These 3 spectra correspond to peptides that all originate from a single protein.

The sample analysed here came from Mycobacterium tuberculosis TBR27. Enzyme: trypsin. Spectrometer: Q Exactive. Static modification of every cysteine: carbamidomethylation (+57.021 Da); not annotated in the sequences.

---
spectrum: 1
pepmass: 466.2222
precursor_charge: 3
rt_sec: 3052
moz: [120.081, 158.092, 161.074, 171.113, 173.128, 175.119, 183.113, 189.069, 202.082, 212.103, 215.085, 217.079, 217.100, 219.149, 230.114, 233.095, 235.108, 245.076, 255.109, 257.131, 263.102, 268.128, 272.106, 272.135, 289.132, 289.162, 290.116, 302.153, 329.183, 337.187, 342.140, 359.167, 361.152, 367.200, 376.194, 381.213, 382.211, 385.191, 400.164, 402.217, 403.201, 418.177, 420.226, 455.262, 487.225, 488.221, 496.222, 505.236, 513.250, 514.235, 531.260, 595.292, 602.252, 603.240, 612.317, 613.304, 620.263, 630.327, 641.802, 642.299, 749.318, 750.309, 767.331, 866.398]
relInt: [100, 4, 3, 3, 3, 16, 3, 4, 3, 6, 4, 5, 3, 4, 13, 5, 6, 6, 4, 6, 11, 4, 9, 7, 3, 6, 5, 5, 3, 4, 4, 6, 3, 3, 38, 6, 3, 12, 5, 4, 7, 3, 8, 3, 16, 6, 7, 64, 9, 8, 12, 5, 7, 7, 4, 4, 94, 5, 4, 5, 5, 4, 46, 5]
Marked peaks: {"y1 +R": 175.12, "y2 +N": 289.16, "y3 +S": 376.19, "y4 +E": 505.24, "y5 +D": 620.26, "y6 +F": 767.33, "y7 +V": 866.40, "b2 +LG": 171.11, "b3 +M": 302.15, "b4 +T": 403.20, "b5 +Q": 531.26, "b6 +V": 630.33, "y1-NH3": 158.09, "y2-NH3": 272.14, "y3-NH3": 359.17, "y4-H2O": 487.23, "y5-H2O": 602.25, "y5-NH3": 603.24, "y6-H2O": 749.32, "y6-NH3": 750.31, "b4-H2O": 385.19, "b5-H2O": 513.25, "b5-NH3": 514.24, "b6-H2O": 612.32, "b6-NH3": 613.30, "internal GM-CO": 161.07, "internal GM": 189.07, "internal SN": 202.08, "internal TQ-H2O": 212.10, "internal MT-H2O": 215.09, "internal ES": 217.08, "internal TQ": 230.11, "internal MT": 233.10, "internal FD-CO": 235.11, "internal DE": 245.08, "internal FD": 263.10, "internal GMT-H2O": 272.11, "internal GMT": 290.12, "internal TQV": 329.18, "internal MTQ": 361.15, "internal GMTQ": 418.18, "imm F": 120.08, "y4-H2O iso1": 488.22}
Rank 1: LGMTQVFDESNR [99%]

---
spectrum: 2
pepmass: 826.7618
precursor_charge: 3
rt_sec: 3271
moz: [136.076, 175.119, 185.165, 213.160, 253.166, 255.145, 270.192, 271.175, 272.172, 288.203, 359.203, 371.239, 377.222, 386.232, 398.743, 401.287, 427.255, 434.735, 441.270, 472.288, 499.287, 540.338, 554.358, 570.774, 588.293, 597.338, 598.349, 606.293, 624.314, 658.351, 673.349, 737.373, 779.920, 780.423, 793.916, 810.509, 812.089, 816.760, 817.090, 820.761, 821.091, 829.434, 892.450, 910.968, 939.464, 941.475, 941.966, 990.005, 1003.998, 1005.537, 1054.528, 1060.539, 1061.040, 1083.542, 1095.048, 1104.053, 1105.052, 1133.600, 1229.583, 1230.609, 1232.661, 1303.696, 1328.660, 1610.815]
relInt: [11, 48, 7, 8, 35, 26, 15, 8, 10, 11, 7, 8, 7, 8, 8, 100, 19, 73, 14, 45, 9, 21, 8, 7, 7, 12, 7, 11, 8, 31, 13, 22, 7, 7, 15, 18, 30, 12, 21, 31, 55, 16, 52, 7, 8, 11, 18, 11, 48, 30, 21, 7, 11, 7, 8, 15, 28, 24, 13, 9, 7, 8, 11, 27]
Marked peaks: {"y1 +R": 175.12, "y2 +P": 272.17, "y3 +S": 359.20, "y4 +I": 472.29, "y6 +GE": 658.35, "y8 +AY": 892.45, "y9 +L": 1005.54, "y10 +Q": 1133.60, "y11 +V": 1232.66, "y12 +A": 1303.70, "y15 +GYS": 1610.82, "y17++ +RD": 941.48, "y19++ +PE": 1054.53, "y20++ +T": 1105.05, "b2 +IR": 270.19, "b3 +T": 371.24, "b5 +PE": 597.34, "b6++ +R": 377.22, "b7++ +D": 434.74, "b10++ +GYS": 588.29, "b12++ +AV": 673.35, "b13++ +Q": 737.37, "b14++ +L": 793.92, "b15++ +A": 829.43, "b16++ +Y": 910.97, "b18++ +GE": 1004.00, "b19++ +I": 1060.54, "b20++ +S": 1104.05, "y2-NH3": 255.15, "b2-NH3": 253.17, "b11-NH3": 1229.58, "b12-NH3": 1328.66, "b20-H2O++": 1095.05, "precursor-H2O+++": 820.76, "precursor-NH3+++": 821.09, "imm Y": 136.08, "b5 iso1": 598.35, "y17++ iso1": 941.97, "b19++ iso1": 1061.04}
Rank 1: IRTPERDGYSAVQLAYGEISPR [99%]

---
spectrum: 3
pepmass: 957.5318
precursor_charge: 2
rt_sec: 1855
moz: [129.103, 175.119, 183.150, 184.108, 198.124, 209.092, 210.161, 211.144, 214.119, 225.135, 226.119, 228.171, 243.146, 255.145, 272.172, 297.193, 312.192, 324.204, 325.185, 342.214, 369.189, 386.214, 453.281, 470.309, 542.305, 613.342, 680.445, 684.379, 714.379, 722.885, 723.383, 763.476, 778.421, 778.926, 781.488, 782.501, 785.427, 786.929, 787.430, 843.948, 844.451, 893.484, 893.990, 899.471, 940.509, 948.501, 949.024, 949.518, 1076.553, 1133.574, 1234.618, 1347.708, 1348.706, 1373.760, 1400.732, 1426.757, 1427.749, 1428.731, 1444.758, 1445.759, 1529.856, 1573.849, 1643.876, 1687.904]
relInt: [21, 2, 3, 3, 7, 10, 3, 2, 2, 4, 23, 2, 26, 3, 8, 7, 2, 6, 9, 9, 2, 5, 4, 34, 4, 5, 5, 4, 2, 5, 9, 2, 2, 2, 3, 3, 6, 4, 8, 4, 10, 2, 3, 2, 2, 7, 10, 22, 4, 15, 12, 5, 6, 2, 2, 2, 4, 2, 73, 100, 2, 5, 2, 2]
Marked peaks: {"y1 +R": 175.12, "y2 +P": 272.17, "y3 +N": 386.21, "y5 +GV": 542.31, "y6 +A": 613.34, "y7 +A": 684.38, "y8 +T": 785.43, "y10 +QY": 1076.55, "y11 +G": 1133.57, "y12 +T": 1234.62, "y13 +L": 1347.71, "y14 +P": 1444.76, "y14++": 722.89, "y15++ +K": 786.93, "y16++ +N": 843.95, "y17++ +V": 893.48, "b2 +KV": 228.17, "b3 +N": 342.21, "b4 +K": 470.31, "b6 +PL": 680.45, "b7 +T": 781.49, "y2-NH3": 255.15, "y3-NH3": 369.19, "y14-H2O": 1426.76, "y15-NH3++": 778.42, "b2-H2O": 210.16, "b2-NH3": 211.14, "b3-H2O": 324.20, "b3-NH3": 325.19, "b4-NH3": 453.28, "b7-H2O": 763.48, "precursor-NH3++": 949.02, "internal VN": 214.12, "internal NK": 243.15, "internal PLT": 312.19, "y14++ iso1": 723.38, "y15-NH3++ iso1": 778.93, "b7 iso1": 782.50, "y15++ iso1": 787.43, "y17++ iso1": 893.99, "y13 iso1": 1348.71, "y14 iso1": 1445.76}
Rank 1: KVNKPLTGQYTAAGVNPR [99%]

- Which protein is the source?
  Large ribosomal subunit protein uL3 (rplC, P9WH87).

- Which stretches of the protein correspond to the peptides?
  LGMTQVFDESNR (11-22), IRTPERDGYSAVQLAYGEISPR (39-60), KVNKPLTGQYTAAGVNPR (61-78).

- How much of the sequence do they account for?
  That is 52 of 217 residues, so 24%.